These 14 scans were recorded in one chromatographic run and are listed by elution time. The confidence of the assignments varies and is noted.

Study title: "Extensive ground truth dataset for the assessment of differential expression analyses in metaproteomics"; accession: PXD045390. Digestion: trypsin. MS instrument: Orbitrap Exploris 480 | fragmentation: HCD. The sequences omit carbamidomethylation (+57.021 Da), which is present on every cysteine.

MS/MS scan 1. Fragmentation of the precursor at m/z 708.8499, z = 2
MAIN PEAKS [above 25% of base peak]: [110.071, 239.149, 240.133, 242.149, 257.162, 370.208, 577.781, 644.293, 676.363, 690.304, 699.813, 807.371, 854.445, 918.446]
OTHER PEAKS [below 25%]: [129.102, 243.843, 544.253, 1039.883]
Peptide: QLGEAEEDVASLR, uncertain
Ions assigned: 242.149 -> b2; 918.446 -> y8

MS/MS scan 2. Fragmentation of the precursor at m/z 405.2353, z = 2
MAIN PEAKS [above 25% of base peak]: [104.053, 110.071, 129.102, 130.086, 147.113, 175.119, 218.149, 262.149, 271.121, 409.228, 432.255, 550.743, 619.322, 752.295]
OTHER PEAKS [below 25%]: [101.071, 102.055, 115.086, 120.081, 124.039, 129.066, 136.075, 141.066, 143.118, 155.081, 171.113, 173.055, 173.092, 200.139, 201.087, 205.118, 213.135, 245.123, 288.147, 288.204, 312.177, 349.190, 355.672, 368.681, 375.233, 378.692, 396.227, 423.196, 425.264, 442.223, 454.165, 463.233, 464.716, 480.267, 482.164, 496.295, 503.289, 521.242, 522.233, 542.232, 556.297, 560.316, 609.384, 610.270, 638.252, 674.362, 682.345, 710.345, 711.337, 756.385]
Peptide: no peptide assigned
Several fragments fit a peptide of similar m/z: MRPGPNGAGLSR [z=3] - 175.119 -> y1; 262.149 -> y2; 288.147 -> b2; 375.233 -> y3; 432.255 -> y4; 442.223 -> b4; 560.316 -> y6; 674.362 -> y7; 710.345 -> b7

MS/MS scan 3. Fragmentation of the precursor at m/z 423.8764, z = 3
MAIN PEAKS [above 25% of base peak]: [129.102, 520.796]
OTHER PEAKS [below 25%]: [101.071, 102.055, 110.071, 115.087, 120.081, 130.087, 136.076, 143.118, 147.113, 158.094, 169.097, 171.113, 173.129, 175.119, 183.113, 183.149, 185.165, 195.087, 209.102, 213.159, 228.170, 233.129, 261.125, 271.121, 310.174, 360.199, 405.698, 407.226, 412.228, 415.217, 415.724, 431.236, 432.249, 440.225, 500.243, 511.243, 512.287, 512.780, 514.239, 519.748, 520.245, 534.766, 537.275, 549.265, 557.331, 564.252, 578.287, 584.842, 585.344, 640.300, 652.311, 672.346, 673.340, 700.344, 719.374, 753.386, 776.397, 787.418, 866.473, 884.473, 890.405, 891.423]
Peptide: unidentified

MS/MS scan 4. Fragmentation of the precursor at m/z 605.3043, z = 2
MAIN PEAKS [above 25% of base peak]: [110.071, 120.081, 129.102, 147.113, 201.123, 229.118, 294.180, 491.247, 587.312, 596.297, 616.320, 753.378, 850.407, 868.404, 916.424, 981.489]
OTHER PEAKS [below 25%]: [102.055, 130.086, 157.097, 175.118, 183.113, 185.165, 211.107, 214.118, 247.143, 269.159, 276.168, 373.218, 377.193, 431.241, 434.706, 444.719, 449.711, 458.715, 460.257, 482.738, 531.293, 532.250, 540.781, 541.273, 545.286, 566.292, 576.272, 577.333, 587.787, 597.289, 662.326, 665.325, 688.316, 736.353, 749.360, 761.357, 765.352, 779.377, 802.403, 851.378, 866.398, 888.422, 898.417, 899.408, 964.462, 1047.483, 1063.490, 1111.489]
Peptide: unknown
Several fragments fit a peptide of similar m/z: VGGM(+15.99)TSMASPTR [z=2] - 157.097 -> b2; 175.118 -> y1; 214.118 -> b3; 276.168 -> y2; 373.218 -> y3; 662.326 -> y6; 749.360 -> y7; 850.407 -> y8; 1111.489 -> y11

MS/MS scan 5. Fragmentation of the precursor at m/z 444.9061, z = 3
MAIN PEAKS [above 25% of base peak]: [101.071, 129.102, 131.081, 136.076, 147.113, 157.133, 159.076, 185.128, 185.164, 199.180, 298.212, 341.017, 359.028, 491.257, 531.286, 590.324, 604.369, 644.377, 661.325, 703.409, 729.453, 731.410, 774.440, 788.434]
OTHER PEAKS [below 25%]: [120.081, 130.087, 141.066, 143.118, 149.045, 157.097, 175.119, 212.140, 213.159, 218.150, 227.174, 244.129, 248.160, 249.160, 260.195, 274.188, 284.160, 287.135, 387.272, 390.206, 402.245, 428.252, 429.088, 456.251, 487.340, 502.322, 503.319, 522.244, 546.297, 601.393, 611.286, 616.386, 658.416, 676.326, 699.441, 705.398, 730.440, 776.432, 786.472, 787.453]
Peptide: no peptide assigned
Several fragments fit a peptide of similar m/z: TGQVIELK [z=2] - 147.113 -> y1; 159.076 -> b2; 260.195 -> y2; 287.135 -> b3; 502.322 -> y4; 601.393 -> y5; 729.453 -> y6; 786.472 -> y7

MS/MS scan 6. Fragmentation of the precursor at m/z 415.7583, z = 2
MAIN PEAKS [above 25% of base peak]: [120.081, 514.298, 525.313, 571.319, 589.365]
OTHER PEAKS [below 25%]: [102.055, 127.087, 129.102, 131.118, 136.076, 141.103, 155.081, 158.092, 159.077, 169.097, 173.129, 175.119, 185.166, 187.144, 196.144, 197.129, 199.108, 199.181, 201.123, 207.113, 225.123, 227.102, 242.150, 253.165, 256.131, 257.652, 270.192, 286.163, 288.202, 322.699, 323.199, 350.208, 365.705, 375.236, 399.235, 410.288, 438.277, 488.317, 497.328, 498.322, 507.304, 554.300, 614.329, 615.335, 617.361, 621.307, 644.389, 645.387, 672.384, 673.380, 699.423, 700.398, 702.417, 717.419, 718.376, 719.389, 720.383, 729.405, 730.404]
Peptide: IQTLSLR, probable
Ions assigned: 158.092 -> y1-NH3; 175.119 -> y1; 225.123 -> b2-NH3; 242.150 -> b2; 288.202 -> y2; 350.208 -> y6-H2O^2; 375.236 -> y3; 488.317 -> y4; 589.365 -> y5; 700.398 -> y6-NH3; 717.419 -> y6
Probable co-eluting peptide: LRPASFGPEIR [z=3] - 270.192 -> b2; 514.298 -> y4; 525.313 -> b5; 571.319 -> y5; 672.384 -> b6; 729.405 -> b7

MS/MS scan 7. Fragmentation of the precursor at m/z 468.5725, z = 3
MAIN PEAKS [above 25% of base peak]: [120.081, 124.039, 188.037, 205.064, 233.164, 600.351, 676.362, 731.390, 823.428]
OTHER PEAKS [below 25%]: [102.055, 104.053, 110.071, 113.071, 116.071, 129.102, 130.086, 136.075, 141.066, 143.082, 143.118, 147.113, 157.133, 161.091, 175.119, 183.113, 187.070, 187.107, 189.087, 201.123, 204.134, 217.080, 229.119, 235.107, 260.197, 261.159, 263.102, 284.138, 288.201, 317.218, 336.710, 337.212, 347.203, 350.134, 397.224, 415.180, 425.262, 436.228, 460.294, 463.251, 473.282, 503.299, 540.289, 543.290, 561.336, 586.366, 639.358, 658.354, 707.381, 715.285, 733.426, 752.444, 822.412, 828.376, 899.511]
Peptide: TSEGEFLVDHLR as its M+1 isotope, probable
Ions assigned: 102.055 -> imm(E); 110.071 -> imm(H); 120.081 -> imm(F); 161.091 -> a2; 175.119 -> y1; 189.087 -> b2; 288.201 -> y2; 425.262 -> y3; 540.289 -> y4; 543.290 -> y9^2; 639.358 -> y5; 752.444 -> y6; 899.511 -> y7
Probable co-eluting peptide: GM(+15.99)MPWIGK [z=2] - 147.113 -> y1; 204.134 -> y2; 205.064 -> b2; 317.218 -> y3; 503.299 -> y4; 600.351 -> y5; 731.390 -> y6

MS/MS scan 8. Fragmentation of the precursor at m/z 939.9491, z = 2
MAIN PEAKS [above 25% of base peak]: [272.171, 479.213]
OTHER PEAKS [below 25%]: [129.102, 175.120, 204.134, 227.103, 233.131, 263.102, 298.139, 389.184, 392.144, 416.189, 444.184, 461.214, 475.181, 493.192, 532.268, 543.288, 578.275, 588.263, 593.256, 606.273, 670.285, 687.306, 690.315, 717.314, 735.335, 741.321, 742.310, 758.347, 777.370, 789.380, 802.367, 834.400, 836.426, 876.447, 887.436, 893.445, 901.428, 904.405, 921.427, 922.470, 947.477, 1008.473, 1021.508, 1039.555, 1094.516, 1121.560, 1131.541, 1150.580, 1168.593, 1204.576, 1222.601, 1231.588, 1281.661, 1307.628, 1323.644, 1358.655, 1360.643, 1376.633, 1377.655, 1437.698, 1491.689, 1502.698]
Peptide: unassigned
Several fragments fit a peptide of similar m/z: AGDEANTTIDGTFANVER [z=2] - 175.120 -> y1; 836.426 -> y7; 893.445 -> y8; 1008.473 -> y9; 1121.560 -> y10; 1222.601 -> y11; 1437.698 -> y13

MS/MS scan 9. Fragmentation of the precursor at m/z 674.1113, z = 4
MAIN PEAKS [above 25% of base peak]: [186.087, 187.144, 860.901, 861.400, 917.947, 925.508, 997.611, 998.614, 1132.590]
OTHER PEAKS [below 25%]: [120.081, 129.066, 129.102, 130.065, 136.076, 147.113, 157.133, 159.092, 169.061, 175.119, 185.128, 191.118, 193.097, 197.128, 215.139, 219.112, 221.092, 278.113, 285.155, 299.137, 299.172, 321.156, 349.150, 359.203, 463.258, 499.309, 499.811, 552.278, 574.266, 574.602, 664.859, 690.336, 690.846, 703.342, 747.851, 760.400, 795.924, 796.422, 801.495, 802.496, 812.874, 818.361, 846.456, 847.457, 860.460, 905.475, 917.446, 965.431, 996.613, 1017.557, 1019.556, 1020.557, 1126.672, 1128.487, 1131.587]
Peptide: unidentified

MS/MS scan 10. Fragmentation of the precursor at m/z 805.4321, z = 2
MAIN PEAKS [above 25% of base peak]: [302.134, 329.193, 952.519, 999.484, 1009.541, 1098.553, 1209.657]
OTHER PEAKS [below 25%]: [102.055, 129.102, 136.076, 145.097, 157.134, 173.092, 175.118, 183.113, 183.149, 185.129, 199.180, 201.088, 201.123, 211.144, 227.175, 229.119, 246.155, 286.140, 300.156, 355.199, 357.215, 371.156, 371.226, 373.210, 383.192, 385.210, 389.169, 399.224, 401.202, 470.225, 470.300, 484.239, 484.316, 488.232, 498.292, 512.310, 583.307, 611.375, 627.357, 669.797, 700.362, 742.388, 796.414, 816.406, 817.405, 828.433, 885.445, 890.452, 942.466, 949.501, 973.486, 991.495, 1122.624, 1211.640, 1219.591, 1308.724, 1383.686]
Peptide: LIGDLVGGGQPEIDAR, secure
Ions assigned: 102.055 -> imm(E); 175.118 -> y1; 199.180 -> a2; 227.175 -> b2; 246.155 -> y2; 286.140 -> IGD internal; 300.156 -> IDA internal; 371.226 -> a4; 385.210 -> GDLV internal; 399.224 -> b4; 484.316 -> a5; 512.310 -> b5; 611.375 -> b6; 700.362 -> y6; 796.414 -> precursor-H2O^2; 885.445 -> y8; 942.466 -> y9; 999.484 -> y10; 1098.553 -> y11; 1211.640 -> y12; 1383.686 -> y14
Probable co-eluting peptide: TAEVSIGPLDQGLPGR [z=2] - 173.092 -> b2; 302.134 -> b3; 329.193 -> y3; 401.202 -> b4; 488.232 -> b5; 627.357 -> y6; 742.388 -> y7; 952.519 -> y9; 1009.541 -> y10; 1122.624 -> y11; 1209.657 -> y12; 1308.724 -> y13

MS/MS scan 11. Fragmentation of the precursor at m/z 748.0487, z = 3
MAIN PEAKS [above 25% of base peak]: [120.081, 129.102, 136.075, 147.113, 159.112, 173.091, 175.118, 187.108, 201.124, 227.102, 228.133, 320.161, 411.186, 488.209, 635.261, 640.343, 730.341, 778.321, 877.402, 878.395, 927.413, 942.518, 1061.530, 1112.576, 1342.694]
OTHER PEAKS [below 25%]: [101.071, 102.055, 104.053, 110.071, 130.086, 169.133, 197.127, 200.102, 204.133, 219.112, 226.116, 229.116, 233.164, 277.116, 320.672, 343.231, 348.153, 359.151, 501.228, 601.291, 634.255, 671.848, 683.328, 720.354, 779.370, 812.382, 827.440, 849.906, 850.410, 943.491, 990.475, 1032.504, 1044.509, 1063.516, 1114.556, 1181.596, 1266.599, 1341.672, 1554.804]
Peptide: not identified

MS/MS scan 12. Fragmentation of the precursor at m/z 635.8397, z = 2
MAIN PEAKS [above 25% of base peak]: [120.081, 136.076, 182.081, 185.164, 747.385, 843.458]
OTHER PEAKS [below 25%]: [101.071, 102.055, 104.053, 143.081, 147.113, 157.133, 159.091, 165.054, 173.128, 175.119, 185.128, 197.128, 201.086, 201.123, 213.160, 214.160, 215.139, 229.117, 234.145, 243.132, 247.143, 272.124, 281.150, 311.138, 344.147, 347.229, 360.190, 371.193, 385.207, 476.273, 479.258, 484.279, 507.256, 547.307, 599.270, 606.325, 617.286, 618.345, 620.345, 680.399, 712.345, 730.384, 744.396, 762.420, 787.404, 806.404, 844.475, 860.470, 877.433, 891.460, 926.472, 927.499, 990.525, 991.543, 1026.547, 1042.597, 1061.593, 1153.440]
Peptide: no peptide assigned
Several fragments fit a peptide of similar m/z: IVDDLSSLTVLEAAELSK [z=3] - 147.113 -> y1; 213.160 -> b2; 234.145 -> y2; 347.229 -> y3; 476.273 -> y4; 547.307 -> y5; 618.345 -> y6; 747.385 -> y7; 860.470 -> y8

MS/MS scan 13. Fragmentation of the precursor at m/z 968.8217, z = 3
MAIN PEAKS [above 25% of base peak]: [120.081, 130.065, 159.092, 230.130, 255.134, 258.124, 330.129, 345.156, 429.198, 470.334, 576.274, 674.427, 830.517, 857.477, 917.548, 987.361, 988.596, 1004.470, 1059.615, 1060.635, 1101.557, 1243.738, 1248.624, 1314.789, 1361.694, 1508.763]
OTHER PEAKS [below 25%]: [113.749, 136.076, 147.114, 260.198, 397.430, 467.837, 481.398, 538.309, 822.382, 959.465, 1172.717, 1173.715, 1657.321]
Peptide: unknown

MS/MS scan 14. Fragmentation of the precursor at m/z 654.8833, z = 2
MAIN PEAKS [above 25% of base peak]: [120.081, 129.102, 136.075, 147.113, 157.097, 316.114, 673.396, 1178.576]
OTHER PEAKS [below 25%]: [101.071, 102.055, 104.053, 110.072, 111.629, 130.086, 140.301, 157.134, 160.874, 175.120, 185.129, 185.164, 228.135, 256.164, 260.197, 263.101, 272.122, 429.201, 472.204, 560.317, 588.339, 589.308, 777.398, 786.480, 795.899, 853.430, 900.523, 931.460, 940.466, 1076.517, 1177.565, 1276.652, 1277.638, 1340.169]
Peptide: none found